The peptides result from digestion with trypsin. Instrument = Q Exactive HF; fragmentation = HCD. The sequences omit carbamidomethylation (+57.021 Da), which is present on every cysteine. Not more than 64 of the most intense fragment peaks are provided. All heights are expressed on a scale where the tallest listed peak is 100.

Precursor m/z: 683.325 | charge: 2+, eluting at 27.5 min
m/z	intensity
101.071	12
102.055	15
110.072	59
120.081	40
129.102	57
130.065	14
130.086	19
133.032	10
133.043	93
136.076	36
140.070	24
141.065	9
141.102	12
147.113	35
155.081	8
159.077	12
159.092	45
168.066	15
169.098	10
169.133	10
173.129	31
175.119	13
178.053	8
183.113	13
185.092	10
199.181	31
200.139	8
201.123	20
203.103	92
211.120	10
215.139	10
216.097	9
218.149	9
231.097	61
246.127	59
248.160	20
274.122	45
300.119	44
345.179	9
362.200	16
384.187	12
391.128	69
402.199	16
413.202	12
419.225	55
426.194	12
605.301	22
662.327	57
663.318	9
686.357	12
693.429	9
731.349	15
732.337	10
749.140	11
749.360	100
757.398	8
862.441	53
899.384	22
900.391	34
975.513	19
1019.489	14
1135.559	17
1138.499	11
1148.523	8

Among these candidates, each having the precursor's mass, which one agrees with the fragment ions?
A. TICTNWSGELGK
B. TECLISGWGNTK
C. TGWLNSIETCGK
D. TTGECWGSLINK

Option B, TECLISGWGNTK.

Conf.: firm, 99%
Assignments: 147.113 = y1, 248.160 = y2, 362.200 = y3, 419.225 = y4, 605.301 = y5, 662.327 = y6, 749.360 = y7, 862.441 = y8, 975.513 = y9, 1135.559 = y10, 231.097 = b2, 391.128 = b3, 129.102 = y1-H2O, 130.086 = y1-NH3, 345.179 = y3-NH3, 402.199 = y4-NH3, 731.349 = y7-H2O, 732.337 = y7-NH3, 203.103 = a2, 173.129 = internal IS-CO, 183.113 = internal IS-H2O, 201.123 = internal IS, 216.097 = internal NT, 246.127 = internal CL-CO, 274.122 = internal CL, 102.055 = imm. E, 133.043 = imm. C(cam), 159.092 = imm. W